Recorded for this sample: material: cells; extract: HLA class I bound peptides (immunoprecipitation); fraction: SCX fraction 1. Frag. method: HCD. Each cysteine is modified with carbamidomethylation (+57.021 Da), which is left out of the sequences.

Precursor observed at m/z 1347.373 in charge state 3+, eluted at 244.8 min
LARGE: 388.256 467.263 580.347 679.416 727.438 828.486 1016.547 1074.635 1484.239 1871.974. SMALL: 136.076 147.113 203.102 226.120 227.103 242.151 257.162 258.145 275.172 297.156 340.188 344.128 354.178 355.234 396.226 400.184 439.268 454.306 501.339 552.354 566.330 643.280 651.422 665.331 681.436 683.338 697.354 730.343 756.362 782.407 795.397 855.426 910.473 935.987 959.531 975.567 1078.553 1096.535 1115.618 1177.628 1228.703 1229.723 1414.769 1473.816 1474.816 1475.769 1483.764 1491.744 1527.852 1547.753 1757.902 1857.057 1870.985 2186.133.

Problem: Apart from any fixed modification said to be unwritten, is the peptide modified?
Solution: Negative.

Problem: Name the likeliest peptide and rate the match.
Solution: PQAGLIVPQAVPSSQPSVVGAGEPMDLGELVGMTPEIIQK
Confidence: 99%

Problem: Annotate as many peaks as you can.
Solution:
  147.113 y1
  275.172 y2
  388.256 y3
  501.339 y4
  727.438 y6
  828.486 y7
  959.531 y8
  1016.547 y9
  1115.618 y10
  1228.703 y11
  1414.769 y13
  1527.852 y14
  1870.985 y17
  935.987 y17 2+
  1483.764 y29 2+
  226.120 b2
  297.156 b3
  354.178 b4
  467.263 b5
  580.347 b6
  679.416 b7
  975.567 b10
  1074.635 b11
  1473.816 b15
  257.162 y2-H2O
  258.145 y2-NH3
  439.268 a5
  552.354 a6
  651.422 a7
  227.103 internal EP
  242.151 internal IQ
  340.188 internal PEI
  344.128 internal PMD
  355.234 internal IIQ
  396.226 internal VPQA
  400.184 internal PSSQ
  643.280 internal PMDLGE
  1474.816 b15 iso1
  1871.974 y17 iso1

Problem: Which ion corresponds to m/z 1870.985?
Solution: m/z 1870.985 = y17; the last 17 residues (PMDLGELVGMTPEIIQK), charge 1+.